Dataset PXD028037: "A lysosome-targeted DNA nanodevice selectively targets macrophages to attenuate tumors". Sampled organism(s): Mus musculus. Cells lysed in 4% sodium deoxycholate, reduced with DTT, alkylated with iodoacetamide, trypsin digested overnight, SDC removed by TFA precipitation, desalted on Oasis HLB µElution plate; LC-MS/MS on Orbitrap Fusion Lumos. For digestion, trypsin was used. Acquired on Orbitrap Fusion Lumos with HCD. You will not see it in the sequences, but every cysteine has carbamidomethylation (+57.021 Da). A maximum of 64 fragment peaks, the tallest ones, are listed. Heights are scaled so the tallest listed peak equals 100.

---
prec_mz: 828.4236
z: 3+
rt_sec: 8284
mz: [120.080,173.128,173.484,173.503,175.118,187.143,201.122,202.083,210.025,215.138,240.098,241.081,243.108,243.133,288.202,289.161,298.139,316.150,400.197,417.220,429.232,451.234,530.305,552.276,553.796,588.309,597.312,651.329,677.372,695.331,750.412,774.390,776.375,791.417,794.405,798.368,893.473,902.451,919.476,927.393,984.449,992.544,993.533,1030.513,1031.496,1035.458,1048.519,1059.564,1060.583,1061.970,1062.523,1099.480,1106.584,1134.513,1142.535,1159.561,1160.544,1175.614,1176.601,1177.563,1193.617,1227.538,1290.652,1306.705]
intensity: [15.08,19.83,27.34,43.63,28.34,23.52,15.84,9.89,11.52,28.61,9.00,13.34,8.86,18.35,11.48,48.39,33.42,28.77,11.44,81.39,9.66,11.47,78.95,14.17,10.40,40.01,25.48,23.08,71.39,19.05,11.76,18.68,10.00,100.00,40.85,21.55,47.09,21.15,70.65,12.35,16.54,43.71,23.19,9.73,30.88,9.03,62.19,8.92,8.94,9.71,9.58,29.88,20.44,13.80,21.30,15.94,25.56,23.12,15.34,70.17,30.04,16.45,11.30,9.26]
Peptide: LEN(deam)SHLVVVNSLEEQNFLQNR - probable, 90%
Mods: deamidation on N3; Calculated mass: 2482.2452 Da; Precursor mass error: +1.5 ppm; Share of listed intensity explained: 70%; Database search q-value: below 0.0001; Precursor neutral mass: 2482.249 Da
Fragment ions:
mz,ion
120.08,F immonium
173.13,internal-SL-CO
175.12,y1
201.12,internal-SL
202.08,internal-NS
215.14,a2
243.11,internal-QN
243.13,b2
289.16,y2
400.20,y3-NH3
417.22,y3
530.31,y4
553.80,b10++
588.31,b11-H2O++
597.31,b11++
677.37,y5
695.33,b6
774.39,y6-NH3
791.42,y6
794.41,b7
893.47,b8
902.45,y7-NH3
919.48,y7
992.54,b9
1030.51,y8-H2O
1031.50,y8-NH3
1048.52,y8
1106.58,b10
1160.54,y9-NH3
1175.61,b11-H2O
1176.60,b11-NH3
1177.56,y9
1193.62,b11
1290.65,y10
1306.71,b12